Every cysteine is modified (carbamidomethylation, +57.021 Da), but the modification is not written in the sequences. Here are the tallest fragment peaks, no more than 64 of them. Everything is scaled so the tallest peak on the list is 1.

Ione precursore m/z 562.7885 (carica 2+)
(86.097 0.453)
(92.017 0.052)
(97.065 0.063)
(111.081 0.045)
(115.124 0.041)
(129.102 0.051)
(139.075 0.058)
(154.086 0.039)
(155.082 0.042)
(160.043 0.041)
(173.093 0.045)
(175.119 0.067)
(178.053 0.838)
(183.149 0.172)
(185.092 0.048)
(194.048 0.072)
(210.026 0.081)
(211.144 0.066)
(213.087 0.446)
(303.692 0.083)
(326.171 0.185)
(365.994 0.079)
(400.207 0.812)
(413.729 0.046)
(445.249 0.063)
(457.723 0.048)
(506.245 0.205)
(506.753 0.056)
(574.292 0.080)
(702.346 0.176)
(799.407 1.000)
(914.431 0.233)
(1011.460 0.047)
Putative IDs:
1) LPDPGAEAQAR	99%
Formula: C47H77N15O17 | Error: +0.2 ppm | Protein match: DUF885 domain-containing protein (RAM_15115, A0A9R0NVR3) | Protein positions: 1138-1148 | Organism: Amycolatopsis mediterranei | Measured neutral mass: 1123.562 Da | Stretches of unproven order: G5-A6, A8-A10
Fragment annotation:
175.119  y1
445.249  y4
574.292  y5
702.346  y7
799.407  y8
400.207  y8²⁺
914.431  y9
457.723  y9²⁺
506.245  y10²⁺
211.144  b2
326.171  b3
183.149  a2
155.082  internal-PG
185.092  internal-PD-CO
213.087  internal-PD
86.097  Imm-L/I

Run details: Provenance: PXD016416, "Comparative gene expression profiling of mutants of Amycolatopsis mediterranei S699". The sample was prepared from Amycolatopsis mediterranei S699. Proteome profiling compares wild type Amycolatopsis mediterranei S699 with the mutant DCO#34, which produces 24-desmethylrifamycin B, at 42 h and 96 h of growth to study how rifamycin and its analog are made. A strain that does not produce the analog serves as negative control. The sample: material: cells. Proteolysis was carried out with trypsin. Data were collected on Q Exactive.